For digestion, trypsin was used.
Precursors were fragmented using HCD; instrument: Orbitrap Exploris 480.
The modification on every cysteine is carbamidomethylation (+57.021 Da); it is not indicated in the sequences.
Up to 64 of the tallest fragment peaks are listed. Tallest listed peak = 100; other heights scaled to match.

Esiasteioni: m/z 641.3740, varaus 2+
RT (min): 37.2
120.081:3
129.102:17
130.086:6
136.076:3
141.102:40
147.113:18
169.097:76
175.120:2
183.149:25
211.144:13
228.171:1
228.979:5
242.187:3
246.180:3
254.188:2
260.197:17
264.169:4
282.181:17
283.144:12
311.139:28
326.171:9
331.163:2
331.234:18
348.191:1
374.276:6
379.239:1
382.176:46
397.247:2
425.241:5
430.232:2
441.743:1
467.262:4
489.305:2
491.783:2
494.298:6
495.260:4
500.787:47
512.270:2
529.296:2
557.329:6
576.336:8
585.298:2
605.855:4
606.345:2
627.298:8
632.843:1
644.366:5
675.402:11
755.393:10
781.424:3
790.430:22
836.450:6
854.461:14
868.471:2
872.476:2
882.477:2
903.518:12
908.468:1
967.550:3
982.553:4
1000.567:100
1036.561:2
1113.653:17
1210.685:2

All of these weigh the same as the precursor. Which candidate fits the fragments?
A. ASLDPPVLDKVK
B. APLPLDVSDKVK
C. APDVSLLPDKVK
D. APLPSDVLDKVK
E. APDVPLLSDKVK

B
How many b and y ions does each candidate match? 8 for A, 18 for B, 11 for C, 16 for D and 12 for E.

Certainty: 0.99
Explained peaks:
mz,ion
129.102,y1-18
130.086,y1-17
141.102,a2
147.113,y1
169.097,b2
183.149,int(PL-28)
211.144,int(PL)
228.171,y2-18
246.180,y2
254.188,a3
264.169,b3-18
282.181,b3
326.171,int(PLD)
331.163,int(SDK)
374.276,y3
379.239,b4
425.241,int(PLDV)
430.232,int(VSDK)
489.305,y4
491.783,y9-18^2
500.787,y9^2
512.270,int(PLDVS)
557.329,y10^2
576.336,y5
605.855,y11^2
627.298,int(PLDVSD)
675.402,y6
790.430,y7
903.518,y8
908.468,b9
982.553,y9-18
1000.567,y9
1036.561,b10
1113.653,y10